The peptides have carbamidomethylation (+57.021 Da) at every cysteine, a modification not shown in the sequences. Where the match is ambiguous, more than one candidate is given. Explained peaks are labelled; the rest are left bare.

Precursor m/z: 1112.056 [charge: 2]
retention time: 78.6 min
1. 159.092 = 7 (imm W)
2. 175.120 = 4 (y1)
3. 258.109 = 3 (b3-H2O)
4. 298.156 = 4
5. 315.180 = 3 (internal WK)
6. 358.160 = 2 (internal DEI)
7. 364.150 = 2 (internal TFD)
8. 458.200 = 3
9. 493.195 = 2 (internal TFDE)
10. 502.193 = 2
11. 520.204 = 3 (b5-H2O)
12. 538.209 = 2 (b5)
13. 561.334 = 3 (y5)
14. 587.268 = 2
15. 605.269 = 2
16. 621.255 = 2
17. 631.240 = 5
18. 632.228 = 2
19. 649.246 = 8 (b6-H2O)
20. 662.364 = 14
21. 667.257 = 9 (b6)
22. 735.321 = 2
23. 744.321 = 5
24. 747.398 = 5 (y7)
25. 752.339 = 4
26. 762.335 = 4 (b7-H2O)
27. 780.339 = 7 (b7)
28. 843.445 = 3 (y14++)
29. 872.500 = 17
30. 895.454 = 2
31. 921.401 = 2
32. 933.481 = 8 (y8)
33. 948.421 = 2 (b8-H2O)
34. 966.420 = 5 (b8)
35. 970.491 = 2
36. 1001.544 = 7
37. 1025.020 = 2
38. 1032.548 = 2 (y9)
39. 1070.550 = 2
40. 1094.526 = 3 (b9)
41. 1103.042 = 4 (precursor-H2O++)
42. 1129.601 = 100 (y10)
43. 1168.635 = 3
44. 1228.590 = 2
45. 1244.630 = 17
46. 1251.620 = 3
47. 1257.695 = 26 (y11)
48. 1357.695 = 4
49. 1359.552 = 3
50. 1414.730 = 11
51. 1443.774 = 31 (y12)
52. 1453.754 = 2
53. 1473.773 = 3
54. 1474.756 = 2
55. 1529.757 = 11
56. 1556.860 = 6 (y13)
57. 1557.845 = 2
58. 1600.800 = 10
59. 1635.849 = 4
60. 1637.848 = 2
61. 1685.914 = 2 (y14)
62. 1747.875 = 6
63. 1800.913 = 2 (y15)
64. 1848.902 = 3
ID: SSTFDEIWKPVWGETATIR
Reliability: secure, 99%
Chemical formula: C102H151N25O31
Monoisotopic mass: 2222.1008 Da
Intensity explained: 61%
Bond coverage: 11 of 18
Observed mass: 2222.097 Da
Order not fixed by the main ion series: S1-F4, G13-E14, T15-I18
Another precursor seems to contribute: STWTFADGINEEPLPNYIR, 2+, precursor 1112.04. Ions: y5 662.364, y7 872.500, y8 1001.544, y10 1244.630, y12 1414.730, y13 1529.757, y14 1600.800, y15 1747.875, y16 1848.902

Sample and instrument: The sample is from Segatella baroniae B14. Conditions of this sample: strain: B14; material: cells; medium: M2-B. Digest: trypsin. Instrument: Q Exactive HF, HCD.